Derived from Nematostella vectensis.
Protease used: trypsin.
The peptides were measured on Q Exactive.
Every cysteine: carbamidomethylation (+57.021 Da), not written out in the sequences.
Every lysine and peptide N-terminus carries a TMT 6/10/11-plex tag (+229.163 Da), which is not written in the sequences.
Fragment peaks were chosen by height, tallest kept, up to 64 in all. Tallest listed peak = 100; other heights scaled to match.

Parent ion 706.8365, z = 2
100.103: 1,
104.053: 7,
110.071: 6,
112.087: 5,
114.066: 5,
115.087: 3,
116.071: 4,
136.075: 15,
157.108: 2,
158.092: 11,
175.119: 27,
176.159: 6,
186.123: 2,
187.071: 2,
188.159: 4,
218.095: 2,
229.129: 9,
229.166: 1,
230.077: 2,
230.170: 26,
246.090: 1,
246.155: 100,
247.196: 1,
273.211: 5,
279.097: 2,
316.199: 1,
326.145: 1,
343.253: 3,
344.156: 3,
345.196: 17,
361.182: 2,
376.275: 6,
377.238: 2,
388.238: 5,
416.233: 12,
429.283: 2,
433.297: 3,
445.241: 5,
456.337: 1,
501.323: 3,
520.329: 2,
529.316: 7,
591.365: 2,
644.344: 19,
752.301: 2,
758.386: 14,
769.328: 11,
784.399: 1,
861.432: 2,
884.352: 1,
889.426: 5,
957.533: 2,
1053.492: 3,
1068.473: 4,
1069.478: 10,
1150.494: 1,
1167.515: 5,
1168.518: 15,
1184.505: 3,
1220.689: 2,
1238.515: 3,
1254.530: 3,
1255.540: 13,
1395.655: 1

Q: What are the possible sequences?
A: {"DALDNMYDAR": "99%"}

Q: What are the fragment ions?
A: 104.053 [M immonium]; 112.087 [R-NH3 immonium]; 136.075 [Y immonium]; 157.108 [y1-H2O]; 158.092 [y1-NH3]; 175.119 [y1]; 187.071 [internal DA]; 218.095 [internal NM-CO]; 229.129 [y2-NH3]; 230.077 [internal DN]; 230.170 [tag ion]; 246.090 [internal NM]; 246.155 [y2]; 279.097 [internal YD]; 344.156 [y3-NH3]; 345.196 [b1]; 361.182 [y3]; 388.238 [a2]; 416.233 [b2]; 501.323 [a3]; 529.316 [b3]; 644.344 [b4]; 752.301 [y6-NH3]; 758.386 [b5]; 769.328 [y6]; 861.432 [a6]; 884.352 [y7]; 889.426 [b6]; 1068.473 [y9]; 1150.494 [b8-NH3]; 1167.515 [b8]